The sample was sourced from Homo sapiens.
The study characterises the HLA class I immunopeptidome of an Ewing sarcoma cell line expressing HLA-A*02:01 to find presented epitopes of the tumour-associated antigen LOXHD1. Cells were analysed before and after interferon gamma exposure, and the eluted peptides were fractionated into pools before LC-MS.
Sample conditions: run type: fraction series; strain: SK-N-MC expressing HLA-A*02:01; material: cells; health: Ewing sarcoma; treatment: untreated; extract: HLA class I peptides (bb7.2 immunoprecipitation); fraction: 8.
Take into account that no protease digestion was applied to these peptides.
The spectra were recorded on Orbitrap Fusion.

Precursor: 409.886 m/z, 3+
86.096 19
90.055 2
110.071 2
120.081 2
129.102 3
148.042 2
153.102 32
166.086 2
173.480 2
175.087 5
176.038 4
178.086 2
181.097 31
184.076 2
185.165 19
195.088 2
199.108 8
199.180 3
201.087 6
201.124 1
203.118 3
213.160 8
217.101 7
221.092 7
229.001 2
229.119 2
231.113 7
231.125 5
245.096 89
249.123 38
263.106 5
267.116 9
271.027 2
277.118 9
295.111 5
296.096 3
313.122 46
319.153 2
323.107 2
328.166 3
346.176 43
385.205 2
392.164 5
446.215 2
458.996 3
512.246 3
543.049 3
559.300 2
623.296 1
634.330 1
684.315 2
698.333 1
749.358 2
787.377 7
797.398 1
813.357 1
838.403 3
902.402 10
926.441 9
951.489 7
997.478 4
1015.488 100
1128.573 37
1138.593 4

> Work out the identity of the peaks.
90.06 = y1+ +A, 512.25 = y5+, 787.38 = y7+ +M[+15.9949]K, 902.40 = y8+ +D, 1015.49 = y9+ +L, 1128.57 = y10+ +I, 213.16 = b2+ +VI, 1138.59 = b10+, 201.09 = y2-H2O+, 838.40 = y8-CH4SO+, 951.49 = y9-CH4SO+, 997.48 = y9-H2O+, 185.17 = a2+, 86.10 = immonium L/I, 110.07 = immonium H

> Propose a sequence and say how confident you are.
VILDM[+15.9949]KHGVEA
Confidence: 99%
Other candidates: -

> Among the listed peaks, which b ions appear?
b2 and b10.

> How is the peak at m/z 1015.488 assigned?
m/z 1015.488, ion y9+, the last 9 residues (LDMKHGVEA), charge 1+.

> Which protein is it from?
Transmembrane emp24 domain-containing protein 10 (TMED10, P49755), residues 122 to 132.